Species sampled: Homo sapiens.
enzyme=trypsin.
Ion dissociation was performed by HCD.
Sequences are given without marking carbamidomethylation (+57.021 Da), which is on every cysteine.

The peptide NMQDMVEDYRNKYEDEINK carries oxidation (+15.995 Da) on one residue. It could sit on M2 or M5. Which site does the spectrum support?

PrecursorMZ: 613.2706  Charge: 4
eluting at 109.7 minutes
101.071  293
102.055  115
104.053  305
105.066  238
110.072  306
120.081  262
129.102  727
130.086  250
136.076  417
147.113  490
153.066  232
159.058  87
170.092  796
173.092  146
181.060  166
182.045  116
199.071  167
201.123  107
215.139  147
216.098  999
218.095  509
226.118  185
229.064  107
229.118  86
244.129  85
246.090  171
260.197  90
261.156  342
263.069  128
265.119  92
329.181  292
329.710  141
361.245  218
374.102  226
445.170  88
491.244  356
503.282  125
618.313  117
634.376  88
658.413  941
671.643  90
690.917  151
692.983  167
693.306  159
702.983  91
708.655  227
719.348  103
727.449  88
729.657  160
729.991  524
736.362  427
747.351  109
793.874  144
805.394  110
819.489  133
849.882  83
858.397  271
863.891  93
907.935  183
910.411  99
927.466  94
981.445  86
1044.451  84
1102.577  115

Site assignment: M5 (NMQDM[Oxidation]VEDYRNKYEDEINK). Ion evidence (b2 at 246.090, y16^3 at 692.983 and y15^2 at 981.445) fits M5, not M2.

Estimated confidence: very high, 99%
Peak labels: y1 = 147.113 | y2 = 261.156 | y4 = 503.282 | y5 = 618.313 | y6 = 747.351 | y7 = 910.411 | y11^2 = 736.362 | y11^3 = 491.244 | y12^2 = 793.874 | y13^2 = 858.397 | y14^2 = 907.935 | y15^2 = 981.445 | y16^3 = 692.983 | b2 = 246.090 | y1-H2O = 129.102 | y1-NH3 = 130.086 | y2-NH3 = 244.129 | y13-NH3^2 = 849.882 | b2-NH3 = 229.064 | a2 = 218.095 | Q immonium = 101.071 | E immonium = 102.055 | M immonium = 104.053 | Y immonium = 136.076